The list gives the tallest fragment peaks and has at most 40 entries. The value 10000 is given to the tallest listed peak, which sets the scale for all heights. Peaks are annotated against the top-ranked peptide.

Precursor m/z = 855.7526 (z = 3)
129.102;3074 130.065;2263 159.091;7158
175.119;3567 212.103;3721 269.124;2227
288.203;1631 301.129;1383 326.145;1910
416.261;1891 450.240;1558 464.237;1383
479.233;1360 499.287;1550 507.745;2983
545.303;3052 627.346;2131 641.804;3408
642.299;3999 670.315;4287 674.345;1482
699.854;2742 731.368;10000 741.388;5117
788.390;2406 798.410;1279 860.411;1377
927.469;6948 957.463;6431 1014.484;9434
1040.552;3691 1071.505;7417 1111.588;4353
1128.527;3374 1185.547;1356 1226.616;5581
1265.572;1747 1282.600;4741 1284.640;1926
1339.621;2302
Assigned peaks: 731.37 is y_6, 788.39 is y_7, 1014.48 is y_9, 507.75 is y_9++, 1071.51 is y_10, 1128.53 is y_11, 1339.62 is y_13, 670.32 is y_13++, 499.29 is b_5, 627.35 is b_6, 741.39 is b_7, 927.47 is b_8, 464.24 is b_8++, 1040.55 is b_9, 1111.59 is b_10, 1226.62 is b_11, 212.10 is int PN, 269.12 is int PNG, 301.13 is int NW, 326.15 is int PNGG, 159.09 is immonium W
Likeliest peptide: KIDAAQNWLADPNGGPEGEEQIRG (prob. 0.99)
Elemental formula: C109H169N33O39
Matched intensity: 65%
Protein match: Vinculin (VCL, P18206)
Residues: 387-410
Taxon: Homo sapiens
Neutral mass: 2564.236 Da

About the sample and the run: The sample was sourced from Homo sapiens. Sample details: clinical group: histologically normal; time: adult; material: platelets; extract: SDS-PAGE gel protein fractionation; method: gel fractionation, LTQ Orbitrap Velos; fraction: 34. The method of fragmentation was HCD.